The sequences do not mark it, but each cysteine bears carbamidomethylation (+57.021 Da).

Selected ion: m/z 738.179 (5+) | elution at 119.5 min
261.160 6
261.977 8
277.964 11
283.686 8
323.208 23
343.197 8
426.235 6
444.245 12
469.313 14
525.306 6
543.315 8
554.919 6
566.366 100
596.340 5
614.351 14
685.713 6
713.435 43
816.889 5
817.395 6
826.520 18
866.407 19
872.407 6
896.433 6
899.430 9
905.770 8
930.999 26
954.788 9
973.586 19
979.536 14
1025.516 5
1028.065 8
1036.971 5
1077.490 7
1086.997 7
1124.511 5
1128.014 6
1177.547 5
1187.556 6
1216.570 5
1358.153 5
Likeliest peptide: VDKTVAPSTCSKPTCPPPELLGGPSVFIFPPKPK with a calcium ion in place of two protons (+37.947 Da); the site is not settled
How sure: 0.40
Runners-up: n/a
Peak annotations:
- 261.16: internal FI
- 283.69: y5^2
- 323.21: internal PPK
- 343.20: b3
- 426.24: b4-H2O
- 444.25: b4
- 469.31: y4
- 525.31: b5-H2O
- 543.32: b5
- 566.37: y5
- 596.34: b6-H2O
- 614.35: b6
- 713.44: y6
- 816.89: b15^2
- 817.40: b15^2+i
- 826.52: y7
- 872.41: b25^3
- 931.00: y17^2
- 973.59: y8
- 979.54: y18^2
- 1187.56: b22^2

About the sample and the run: The material is from Mus musculus. Lysis in Tris/NaCl/Triton buffer with sonication; anti-USP7 immunoprecipitation on Protein A/G magnetic beads; SDS elution; trypsin digestion; nanoLC-MS/MS on EASY-nLC 1000 coupled to a Q Exactive Plus. The sample: material: embryonic stem cells; genotype: Usp7 knockout; treatment: anti-USP7 immunoprecipitation; extract: USP7 immunoprecipitate. Proteins were subjected to digestion with trypsin. Measured on Q Exactive Plus.